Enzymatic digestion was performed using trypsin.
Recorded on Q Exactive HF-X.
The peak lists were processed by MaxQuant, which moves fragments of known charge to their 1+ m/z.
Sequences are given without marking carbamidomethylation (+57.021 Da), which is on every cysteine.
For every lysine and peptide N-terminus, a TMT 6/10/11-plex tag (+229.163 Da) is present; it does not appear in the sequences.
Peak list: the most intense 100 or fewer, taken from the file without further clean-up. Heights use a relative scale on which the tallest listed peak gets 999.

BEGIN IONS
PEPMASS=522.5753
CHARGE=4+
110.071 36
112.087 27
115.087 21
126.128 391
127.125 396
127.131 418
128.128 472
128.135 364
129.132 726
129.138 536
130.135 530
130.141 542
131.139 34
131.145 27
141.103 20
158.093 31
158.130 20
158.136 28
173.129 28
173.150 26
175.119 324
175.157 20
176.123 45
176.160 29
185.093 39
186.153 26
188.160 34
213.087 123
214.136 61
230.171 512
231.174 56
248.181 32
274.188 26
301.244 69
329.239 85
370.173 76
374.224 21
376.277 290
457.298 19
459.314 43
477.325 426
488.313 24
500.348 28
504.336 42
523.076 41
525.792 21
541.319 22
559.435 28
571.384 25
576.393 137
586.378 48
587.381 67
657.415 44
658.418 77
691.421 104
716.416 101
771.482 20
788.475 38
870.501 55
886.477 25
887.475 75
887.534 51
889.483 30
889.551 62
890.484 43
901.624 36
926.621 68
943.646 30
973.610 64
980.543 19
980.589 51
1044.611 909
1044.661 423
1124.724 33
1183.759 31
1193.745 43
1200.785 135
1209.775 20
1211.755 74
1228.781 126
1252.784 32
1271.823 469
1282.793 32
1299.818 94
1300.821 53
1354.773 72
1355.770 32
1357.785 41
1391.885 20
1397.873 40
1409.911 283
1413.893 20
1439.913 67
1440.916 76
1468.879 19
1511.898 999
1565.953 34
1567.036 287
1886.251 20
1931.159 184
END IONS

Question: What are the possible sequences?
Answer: KTVRPTSAPDVTK
ID confidence: confident, 99%

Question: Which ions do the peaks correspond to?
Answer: immonium R-NH3 (112.087); reporter (126.128); reporter (127.125); reporter (127.131); reporter (128.128); reporter (128.135); reporter (129.132); reporter (129.138); reporter (130.135); reporter (130.141); reporter (131.139); reporter (131.145); intact tag (230.171); intact tag isotope (231.174); y1 (376.277); y2-H2O (459.314); y2 (477.325); a1 (559.435); y3 (576.393); y4 (691.421); y5 (788.475); b4-NH3 (926.621); b4 (943.646); b6-NH3 (1124.724); a7 (1200.785); b7-NH3 (1211.755); b7 (1228.781); a8 (1271.823); b8-NH3 (1282.793); b8 (1299.818); b8 isotope (1300.821); b10 (1511.898)

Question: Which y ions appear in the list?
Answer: y1, y2, y3, y4 and y5.